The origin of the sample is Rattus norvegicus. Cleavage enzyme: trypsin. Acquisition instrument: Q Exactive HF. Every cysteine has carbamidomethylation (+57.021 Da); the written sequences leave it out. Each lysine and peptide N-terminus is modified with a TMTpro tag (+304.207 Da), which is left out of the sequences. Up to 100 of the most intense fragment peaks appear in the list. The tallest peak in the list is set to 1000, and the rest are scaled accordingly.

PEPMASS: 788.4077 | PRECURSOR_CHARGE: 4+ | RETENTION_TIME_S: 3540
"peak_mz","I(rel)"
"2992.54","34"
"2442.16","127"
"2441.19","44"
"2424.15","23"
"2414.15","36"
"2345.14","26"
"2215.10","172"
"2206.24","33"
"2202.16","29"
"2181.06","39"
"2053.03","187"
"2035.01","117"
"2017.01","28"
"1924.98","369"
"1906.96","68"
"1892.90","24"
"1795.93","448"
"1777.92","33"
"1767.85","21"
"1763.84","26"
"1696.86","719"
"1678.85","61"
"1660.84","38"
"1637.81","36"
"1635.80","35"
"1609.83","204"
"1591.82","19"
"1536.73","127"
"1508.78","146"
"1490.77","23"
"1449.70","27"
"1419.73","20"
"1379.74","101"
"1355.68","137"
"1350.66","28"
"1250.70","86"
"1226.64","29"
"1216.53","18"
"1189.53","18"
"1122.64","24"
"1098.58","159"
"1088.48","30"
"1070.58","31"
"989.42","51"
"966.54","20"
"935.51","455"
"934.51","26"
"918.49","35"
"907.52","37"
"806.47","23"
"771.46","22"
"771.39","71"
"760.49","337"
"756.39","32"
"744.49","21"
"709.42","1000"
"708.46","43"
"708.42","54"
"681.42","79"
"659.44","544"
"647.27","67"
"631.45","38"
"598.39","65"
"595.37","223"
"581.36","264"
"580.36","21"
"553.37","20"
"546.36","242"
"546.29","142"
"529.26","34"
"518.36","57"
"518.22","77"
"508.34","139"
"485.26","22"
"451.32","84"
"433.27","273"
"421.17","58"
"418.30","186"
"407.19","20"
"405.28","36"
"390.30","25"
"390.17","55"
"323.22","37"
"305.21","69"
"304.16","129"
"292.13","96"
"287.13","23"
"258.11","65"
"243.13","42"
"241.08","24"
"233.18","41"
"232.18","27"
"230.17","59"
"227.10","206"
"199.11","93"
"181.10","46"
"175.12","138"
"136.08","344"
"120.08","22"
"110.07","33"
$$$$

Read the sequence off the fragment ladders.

Neutral precursor mass: 3149.602 Da, from m/z 788.4077 at charge 4+.

y ladder from the C-terminus, baseline water + proton = 19.018:
y1 451.32: +432.30 = K(+304.21)
y2 508.34: +57.02 = G
y3 595.37: +87.03 = S
y4 708.46: +113.09 = L/I
y6 966.54: +258.08 = maybe E + E
y7 1122.64: +156.10 = R
y8 1250.70: +128.06 = Q
y9 1379.74: +129.04 = E
y10 1508.78: +129.04 = E
y11 1609.83: +101.05 = T
y12 1696.86: +87.03 = S
y13 1795.93: +99.07 = V
y14 1924.98: +129.05 = E
y15 2053.03: +128.05 = Q
y17 2345.14: +292.11 = maybe E + Y; order not shown
Mass difference, last y ion to MH+: 805.47 = a gap (residues unknown)

b ladder from the N-terminus, baseline proton = 1.007:
b1 418.30: +417.29 = L/I with the terminal +304.21
b2 581.36: +163.06 = Y
b3 709.42: +128.06 = Q
b4 806.47: +97.05 = P
b5 935.51: +129.04 = E
b6 1098.58: +163.07 = Y
b7 1226.64: +128.06 = Q
b8 1355.68: +129.04 = E

These singly charged ions give only part of the sequence: LYQPEYQEVSTEEQR<258.08>LSGK. L = Leu or Ile.

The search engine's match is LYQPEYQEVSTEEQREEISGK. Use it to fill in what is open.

- EE: calculated 258.085, observed 258.08
Peptide mass: 3149.601 Da (calculated).

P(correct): 0.99
Interpreted peaks:
| m/z | ion |
|---|---|
| 136.08 | immonium Y |
| 199.11 | internal-PE-CO |
| 227.10 | internal-PE |
| 243.13 | internal-EI |
| 258.11 | internal-QE |
| 292.13 | internal-YQ |
| 305.21 | intact tag |
| 390.17 | internal-PEY |
| 390.30 | a1 |
| 418.30 | b1 |
| 421.17 | internal-EYQ |
| 451.32 | y1 |
| 508.34 | y2 |
| 518.22 | internal-YQPE |
| 553.37 | a2 |
| 581.36 | b2 |
| 595.37 | y3 |
| 647.27 | internal-PEYQE |
| 681.42 | a3 |
| 708.46 | y4 |
| 709.42 | b3 |
| 806.47 | b4 |
| 907.52 | a5 |
| 918.49 | b5-NH3 |
| 935.51 | b5 |
| 966.54 | y6 |
| 1070.58 | a6 |
| 1098.58 | b6 |
| 1122.64 | y7 |
| 1226.64 | b7 |
| 1250.70 | y8 |
| 1350.66 | b20++ |
| 1355.68 | b8 |
| 1379.74 | y9 |
| 1490.77 | y10-H2O |
| 1508.78 | y10 |
| 1591.82 | y11-H2O |
| 1609.83 | y11 |
| 1678.85 | y12-H2O |
| 1696.86 | y12 |
| 1777.92 | y13-H2O |
| 1795.93 | y13 |
| 1906.96 | y14-H2O |
| 1924.98 | y14 |
| 2035.01 | y15-H2O |
| 2053.03 | y15 |
| 2345.14 | y17 |